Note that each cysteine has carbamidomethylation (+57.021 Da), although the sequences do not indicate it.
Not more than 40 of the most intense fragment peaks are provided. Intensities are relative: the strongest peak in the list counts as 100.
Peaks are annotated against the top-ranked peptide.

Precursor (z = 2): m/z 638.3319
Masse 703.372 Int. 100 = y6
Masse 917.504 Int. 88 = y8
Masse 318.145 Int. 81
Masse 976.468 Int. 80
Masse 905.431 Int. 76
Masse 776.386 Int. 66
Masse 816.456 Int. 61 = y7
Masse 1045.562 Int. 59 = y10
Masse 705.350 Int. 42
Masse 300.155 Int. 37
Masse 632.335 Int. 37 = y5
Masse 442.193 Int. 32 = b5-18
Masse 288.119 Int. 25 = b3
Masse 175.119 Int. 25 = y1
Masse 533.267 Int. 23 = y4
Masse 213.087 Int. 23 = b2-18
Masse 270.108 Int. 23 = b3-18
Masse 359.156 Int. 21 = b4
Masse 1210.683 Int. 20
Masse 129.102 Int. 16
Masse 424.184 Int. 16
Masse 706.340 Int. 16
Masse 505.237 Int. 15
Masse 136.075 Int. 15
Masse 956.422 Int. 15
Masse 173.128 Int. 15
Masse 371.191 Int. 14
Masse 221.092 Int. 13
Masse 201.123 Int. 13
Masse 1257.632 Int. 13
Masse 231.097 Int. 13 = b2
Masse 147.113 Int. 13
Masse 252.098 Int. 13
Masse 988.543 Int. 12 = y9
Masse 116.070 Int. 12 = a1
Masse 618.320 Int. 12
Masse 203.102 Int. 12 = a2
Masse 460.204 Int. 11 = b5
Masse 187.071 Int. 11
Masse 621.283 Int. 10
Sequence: (ac)-TSGATIAVQETR
Confidence: 0.80

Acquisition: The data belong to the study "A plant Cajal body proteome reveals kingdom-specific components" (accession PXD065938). The sample derives from Nicotiana benthamiana. Conditions of this sample: material: leaf nuclear fractions and isolated Cajal bodies; extract: fluorescence-activated sorted nuclei and particles, crosslink reversed; method: label-free, Orbitrap Exploris 480, top20 HCD; pooled peak list. Proteolysis was carried out with trypsin. Fragment peaks have been charge-reduced to 1+ wherever their charge could be determined.